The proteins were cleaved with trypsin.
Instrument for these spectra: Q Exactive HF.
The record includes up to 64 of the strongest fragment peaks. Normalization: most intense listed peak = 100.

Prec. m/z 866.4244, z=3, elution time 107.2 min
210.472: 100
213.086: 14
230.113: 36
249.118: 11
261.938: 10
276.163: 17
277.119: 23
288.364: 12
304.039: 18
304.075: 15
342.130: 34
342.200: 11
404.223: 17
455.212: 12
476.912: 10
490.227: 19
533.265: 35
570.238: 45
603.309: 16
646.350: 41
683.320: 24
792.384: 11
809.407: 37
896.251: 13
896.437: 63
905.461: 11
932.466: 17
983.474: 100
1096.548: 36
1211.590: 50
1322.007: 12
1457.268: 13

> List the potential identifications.
FEVNISELPDEIDISSYIEQTR
How sure: confident
Other contenders: none

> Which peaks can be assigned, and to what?
213.086: PD internal, 230.113: QT internal, 249.118: a2, 276.163: y2, 277.119: b2, 342.130: PDE internal, 342.200: IDI internal, 404.223: y3, 455.212: ELPD internal, 490.227: b4, 533.265: y4, 570.238: PDEID internal, 603.309: b5, 646.350: y5, 683.320: PDEIDI internal, 792.384: y6-NH3, 809.407: y6, 896.437: y7, 932.466: b8, 983.474: y8, 1096.548: y9, 1211.590: y10

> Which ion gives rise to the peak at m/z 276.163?
Ion y2 is the peak at m/z 276.163: the last 2 residues (TR), charge 1+.

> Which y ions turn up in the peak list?
y2, y3, y4, y5, y6, y7, y8, y9 and y10.

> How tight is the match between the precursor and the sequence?
The calculated value is m/z 866.4254, and the resulting error is -1.2 ppm.